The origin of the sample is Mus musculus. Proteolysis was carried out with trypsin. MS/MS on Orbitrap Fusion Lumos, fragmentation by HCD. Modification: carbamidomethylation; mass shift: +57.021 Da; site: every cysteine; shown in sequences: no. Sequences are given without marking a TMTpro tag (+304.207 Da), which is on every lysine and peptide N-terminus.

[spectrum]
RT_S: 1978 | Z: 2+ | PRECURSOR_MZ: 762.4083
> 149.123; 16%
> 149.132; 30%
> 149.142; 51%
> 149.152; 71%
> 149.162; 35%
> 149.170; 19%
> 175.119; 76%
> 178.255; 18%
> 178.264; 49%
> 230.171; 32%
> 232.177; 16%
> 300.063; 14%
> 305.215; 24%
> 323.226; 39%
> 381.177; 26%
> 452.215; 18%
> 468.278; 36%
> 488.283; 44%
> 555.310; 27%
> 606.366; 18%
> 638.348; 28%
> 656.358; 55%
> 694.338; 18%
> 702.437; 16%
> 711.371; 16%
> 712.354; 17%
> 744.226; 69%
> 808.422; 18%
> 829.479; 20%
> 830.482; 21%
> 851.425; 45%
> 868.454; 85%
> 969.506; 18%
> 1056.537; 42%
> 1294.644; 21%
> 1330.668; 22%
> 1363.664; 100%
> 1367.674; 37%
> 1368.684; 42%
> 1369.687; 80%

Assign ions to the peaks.
175.119: y1 +R; 488.283: y4 +ALE; 868.454: y8; 969.506: y9 +T; 1056.537: y10 +S; 468.278: b1 +Y; 555.310: b2 +S; 656.358: b3 +T; 851.425: y8-NH3; 638.348: b3-H2O; 381.177: internal PPGE; 452.215: internal PPGEA; 305.215: cleaved tag

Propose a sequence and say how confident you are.
YSTPPGEALER
Reliability: 99%

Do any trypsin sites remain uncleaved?
Zero missed sites.

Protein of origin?
Isoform 3 of Titin (Ttn, A2ASS6-3), residues 4944 to 4954 (shared; other genes: 1).

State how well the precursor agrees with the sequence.
By calculation the m/z is 762.4049, which means an error of +4.5 ppm.

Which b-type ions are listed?
b1, b2 and b3.